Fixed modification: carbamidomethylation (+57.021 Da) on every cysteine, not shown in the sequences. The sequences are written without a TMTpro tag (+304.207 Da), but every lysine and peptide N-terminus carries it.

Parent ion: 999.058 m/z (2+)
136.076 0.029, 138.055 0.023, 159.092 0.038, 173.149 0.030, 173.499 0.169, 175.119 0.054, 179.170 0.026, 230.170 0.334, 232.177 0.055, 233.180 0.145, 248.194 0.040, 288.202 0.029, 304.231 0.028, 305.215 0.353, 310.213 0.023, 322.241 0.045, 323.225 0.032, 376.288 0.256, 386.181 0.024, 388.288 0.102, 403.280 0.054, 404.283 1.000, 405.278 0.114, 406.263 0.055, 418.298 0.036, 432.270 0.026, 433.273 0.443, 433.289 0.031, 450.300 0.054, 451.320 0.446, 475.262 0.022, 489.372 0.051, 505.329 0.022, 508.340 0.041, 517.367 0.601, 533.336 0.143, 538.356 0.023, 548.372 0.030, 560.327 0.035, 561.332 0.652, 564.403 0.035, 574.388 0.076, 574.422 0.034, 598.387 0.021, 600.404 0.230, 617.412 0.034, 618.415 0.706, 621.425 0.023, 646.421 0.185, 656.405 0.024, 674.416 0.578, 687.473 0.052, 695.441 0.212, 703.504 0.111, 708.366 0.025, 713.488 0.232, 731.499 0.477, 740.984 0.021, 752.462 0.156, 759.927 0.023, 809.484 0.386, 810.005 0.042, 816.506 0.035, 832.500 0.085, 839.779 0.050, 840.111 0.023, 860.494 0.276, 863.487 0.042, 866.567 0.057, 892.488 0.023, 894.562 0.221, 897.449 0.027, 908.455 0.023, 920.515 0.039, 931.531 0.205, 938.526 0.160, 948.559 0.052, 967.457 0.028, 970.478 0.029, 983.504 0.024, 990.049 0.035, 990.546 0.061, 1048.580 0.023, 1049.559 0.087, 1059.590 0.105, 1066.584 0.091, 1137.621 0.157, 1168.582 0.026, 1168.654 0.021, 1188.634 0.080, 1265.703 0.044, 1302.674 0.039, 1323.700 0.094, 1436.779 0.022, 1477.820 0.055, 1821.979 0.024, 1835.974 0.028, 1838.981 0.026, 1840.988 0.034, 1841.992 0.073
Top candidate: QQIWAQEGGPFK
Assignment confidence: 99%
Could also be: -
Monoisotopic mass: 1996.1027 Da
Explained intensity: 45%
Bonds covered: 11 of 11
Peaks accounted for:
y1+ +K: 451.32
y2+ +F: 598.39
y3+ +P: 695.44
y4+ +G: 752.46
y5+ +G: 809.48
y6+ +E: 938.53
y7+ +Q: 1066.58
y8+ +A: 1137.62
y9+ +W: 1323.70
y10+ +I: 1436.78
b1+ +Q: 433.27
b2+ +Q: 561.33
b3+ +I: 674.42
b4+ +W: 860.49
b5+ +A: 931.53
b6+ +Q: 1059.59
b7+ +E: 1188.63
b9+ +GG: 1302.67
y6-H2O+: 920.52
y7-H2O+: 1048.58
y7-NH3+: 1049.56
b3-H2O+: 656.41
a1+: 405.28
a2+: 533.34
a3+: 646.42
a4+: 832.50
precursor-H2O++: 990.05
precursor-NH3++: 990.55
internal WAQ: 386.18
W immonium: 159.09
cleaved tag: 305.22

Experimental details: Sample species: Rattus norvegicus. Experimental condition: material: whole brain. Proteolysis: trypsin. Acquired on Orbitrap Fusion with HCD.